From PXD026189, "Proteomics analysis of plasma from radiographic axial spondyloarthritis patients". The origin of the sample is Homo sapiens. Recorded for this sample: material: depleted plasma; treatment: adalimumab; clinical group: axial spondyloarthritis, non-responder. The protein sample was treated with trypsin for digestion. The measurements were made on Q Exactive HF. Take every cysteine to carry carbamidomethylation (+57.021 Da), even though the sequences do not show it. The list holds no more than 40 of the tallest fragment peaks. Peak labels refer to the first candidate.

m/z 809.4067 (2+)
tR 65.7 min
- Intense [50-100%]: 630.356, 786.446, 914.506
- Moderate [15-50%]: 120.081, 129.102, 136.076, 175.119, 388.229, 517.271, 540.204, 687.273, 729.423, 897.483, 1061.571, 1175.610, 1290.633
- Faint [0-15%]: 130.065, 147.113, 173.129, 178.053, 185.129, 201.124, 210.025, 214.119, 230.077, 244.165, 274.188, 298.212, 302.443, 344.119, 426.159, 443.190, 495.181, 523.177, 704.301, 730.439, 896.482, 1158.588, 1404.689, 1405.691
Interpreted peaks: [(120.081, "F immonium"), (175.119, "y1"), (214.119, "b3"), (230.077, "internal ND"), (274.188, "y2"), (344.119, "internal NDN"), (388.229, "y3"), (426.159, "b5-NH3"), (443.190, "b5"), (517.271, "y4"), (540.204, "b6-NH3"), (630.356, "y5"), (687.273, "b7-NH3"), (704.301, "b7"), (729.423, "y6"), (786.446, "y7"), (897.483, "y8-NH3"), (914.506, "y8"), (1061.571, "y9"), (1158.588, "y10-NH3"), (1175.610, "y10"), (1290.633, "y11"), (1404.689, "y12"), (1405.691, "y12 13C")]
ID: GGVNDNFQGVLQ[+0.9840]NVR
Est. probability: 95%
Also possible: -
Molecular formula: C68H108N22O24
Calculated monoisotopic mass: 1616.7907 Da
Mass error: +5.0 ppm
Intensity explained: 79%
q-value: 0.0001
Taxon: Homo sapiens